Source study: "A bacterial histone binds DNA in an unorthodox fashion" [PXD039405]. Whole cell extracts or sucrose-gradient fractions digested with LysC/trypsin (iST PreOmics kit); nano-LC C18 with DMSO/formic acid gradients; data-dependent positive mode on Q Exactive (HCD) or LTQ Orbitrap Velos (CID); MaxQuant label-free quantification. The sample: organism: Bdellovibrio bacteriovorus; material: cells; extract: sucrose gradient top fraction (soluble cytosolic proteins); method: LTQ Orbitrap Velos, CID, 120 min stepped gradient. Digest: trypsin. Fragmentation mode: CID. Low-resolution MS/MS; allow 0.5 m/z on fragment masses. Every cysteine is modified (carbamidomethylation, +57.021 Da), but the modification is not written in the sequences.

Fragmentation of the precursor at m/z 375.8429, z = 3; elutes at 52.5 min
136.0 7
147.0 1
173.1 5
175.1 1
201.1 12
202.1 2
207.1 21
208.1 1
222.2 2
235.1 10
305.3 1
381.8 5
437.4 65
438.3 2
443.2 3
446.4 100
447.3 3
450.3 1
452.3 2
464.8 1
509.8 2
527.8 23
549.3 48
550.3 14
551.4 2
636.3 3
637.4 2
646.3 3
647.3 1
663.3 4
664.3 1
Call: AYEVGYHMR (confidence 99%)
Mods: none | Chemical formula: C50H72N14O14S | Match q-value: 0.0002
Fragment assignments: 443.2 [y3], 663.3 [y5], 381.8 [y6++], 446.4 [y7++], 527.8 [y8++], 235.1 [b2], 646.3 [y5-NH3], 437.4 [y7-H2O++], 207.1 [a2], 136.0 [imm(Y)], 647.3 [y5-NH3 isotope], 664.3 [y5 isotope]